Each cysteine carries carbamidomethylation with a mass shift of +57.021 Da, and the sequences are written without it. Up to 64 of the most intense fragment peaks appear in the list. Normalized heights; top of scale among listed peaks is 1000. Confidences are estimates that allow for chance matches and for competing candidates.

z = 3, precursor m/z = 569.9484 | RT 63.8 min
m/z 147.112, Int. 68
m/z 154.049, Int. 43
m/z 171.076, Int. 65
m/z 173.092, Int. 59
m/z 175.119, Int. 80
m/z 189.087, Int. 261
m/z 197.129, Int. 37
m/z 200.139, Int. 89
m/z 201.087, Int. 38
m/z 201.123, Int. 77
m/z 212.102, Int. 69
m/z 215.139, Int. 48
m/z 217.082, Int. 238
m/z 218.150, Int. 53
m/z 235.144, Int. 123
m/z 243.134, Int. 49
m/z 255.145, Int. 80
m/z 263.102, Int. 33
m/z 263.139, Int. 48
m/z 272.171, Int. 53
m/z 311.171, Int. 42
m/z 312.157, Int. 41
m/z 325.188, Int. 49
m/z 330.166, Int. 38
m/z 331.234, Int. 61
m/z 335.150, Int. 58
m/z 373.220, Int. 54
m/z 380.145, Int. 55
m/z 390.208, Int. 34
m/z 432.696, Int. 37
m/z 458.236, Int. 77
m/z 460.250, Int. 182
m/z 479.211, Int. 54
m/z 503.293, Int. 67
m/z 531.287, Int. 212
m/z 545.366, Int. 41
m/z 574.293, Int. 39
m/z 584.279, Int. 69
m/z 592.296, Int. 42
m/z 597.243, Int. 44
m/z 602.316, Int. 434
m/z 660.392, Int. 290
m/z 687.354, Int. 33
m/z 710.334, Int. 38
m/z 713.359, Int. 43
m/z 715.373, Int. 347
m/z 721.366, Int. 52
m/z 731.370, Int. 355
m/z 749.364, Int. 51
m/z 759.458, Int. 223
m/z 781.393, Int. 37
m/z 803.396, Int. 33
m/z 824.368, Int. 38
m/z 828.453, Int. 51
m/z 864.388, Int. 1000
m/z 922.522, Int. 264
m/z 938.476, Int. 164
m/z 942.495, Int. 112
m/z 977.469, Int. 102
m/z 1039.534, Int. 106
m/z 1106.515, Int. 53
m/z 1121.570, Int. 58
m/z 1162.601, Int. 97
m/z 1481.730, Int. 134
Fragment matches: 173.092 b3²⁺; 175.119 y1; 432.696 y8²⁺; 531.287 y5; 602.316 b5; 749.364 y7; 864.388 y8; 1106.515 b9
Best hit: EKSKELEDM(+15.99)AGEVAR (95%)
Modifications: oxidation on M9; Elemental formula: C69H118N20O28S; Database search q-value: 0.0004; Observed mass: 1706.823 Da; Order taken from the database: E1-S3, K4-E5, L6-E7, G11-A14

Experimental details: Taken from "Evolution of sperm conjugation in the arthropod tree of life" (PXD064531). Sample details: organism: Lepyronia quadrangularis; material: spermatostyles (pooled from several males); extract: SDS-PAGE gel slice, in-gel tryptic digest; fraction: gel slice 2. The enzyme used for digestion was trypsin. Data acquired on Orbitrap Fusion Lumos.